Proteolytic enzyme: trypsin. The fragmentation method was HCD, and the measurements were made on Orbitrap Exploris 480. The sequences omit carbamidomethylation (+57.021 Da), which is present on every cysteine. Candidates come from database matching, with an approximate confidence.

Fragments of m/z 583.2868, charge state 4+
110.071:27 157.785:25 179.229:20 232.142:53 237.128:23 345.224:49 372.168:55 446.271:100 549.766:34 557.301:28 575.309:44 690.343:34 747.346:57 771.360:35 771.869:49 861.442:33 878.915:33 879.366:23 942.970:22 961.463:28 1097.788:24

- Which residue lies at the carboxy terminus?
  It is arginine (R).

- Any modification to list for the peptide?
  Yes, record deamidation on N12.

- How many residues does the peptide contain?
  Its length is 20 residues.

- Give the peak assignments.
  232.142 -> y2 +GR, 345.224 -> y3 +L, 446.271 -> y4 +T, 575.309 -> y5 +E, 690.343 -> y6 +D, 961.463 -> y9 +N(+0.98)GV, 549.766 -> y10²⁺ +H, 372.168 -> b3 +YAH, 747.346 -> b6 +LFD, 771.360 -> b13²⁺, 557.301 -> y5-H2O, 110.071 -> imm H

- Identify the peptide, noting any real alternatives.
  YAHLFDLCLVHN(+0.98)GVDETLGR
Certainty: 0.95

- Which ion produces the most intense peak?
  Ion: y4. m/z: 446.271. Corresponds to the last 4 residues (TLGR), charge 1+.

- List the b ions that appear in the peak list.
  b3, b6 and b13.

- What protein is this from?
  55 kDa erythrocyte membrane protein (Mpp1, Q6F6B2), residues 427 to 446.